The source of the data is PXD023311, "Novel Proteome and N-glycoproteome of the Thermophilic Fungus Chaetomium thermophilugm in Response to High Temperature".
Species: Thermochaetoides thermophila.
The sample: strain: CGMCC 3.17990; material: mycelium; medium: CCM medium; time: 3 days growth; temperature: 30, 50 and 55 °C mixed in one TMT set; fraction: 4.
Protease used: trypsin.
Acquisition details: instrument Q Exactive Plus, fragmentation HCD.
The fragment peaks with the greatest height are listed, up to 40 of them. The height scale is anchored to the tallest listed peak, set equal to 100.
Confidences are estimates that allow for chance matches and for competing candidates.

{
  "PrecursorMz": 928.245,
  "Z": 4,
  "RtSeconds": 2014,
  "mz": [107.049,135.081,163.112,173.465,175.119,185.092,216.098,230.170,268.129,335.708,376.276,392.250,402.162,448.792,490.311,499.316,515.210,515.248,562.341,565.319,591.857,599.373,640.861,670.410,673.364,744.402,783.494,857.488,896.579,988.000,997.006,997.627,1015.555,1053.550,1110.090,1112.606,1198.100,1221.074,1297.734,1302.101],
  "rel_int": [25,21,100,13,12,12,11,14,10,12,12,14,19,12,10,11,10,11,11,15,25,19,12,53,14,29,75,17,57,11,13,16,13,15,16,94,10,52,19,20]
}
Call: [TMT6plex]-QLQALLTNADLVTPSTTSPSDSQPSALAQELQR (0.90)
Theoretical neutral mass: 3708.9373 Da | Explained intensity: 53% | Organism: Chaetomium thermophilum
Fragment ions: [(175.119, "y1"), (185.092, "internal PS"), (216.098, "internal TN"), (230.170, "tag ion"), (402.162, "internal TNAD"), (515.210, "internal PSDSQ"), (599.373, "b3"), (670.410, "b4"), (673.364, "y5"), (744.402, "y6"), (783.494, "b5"), (857.488, "y7"), (896.579, "b6"), (997.627, "b7"), (1015.555, "y9"), (1112.606, "y10"), (1198.100, "y23-H2O²⁺"), (1297.734, "b10")]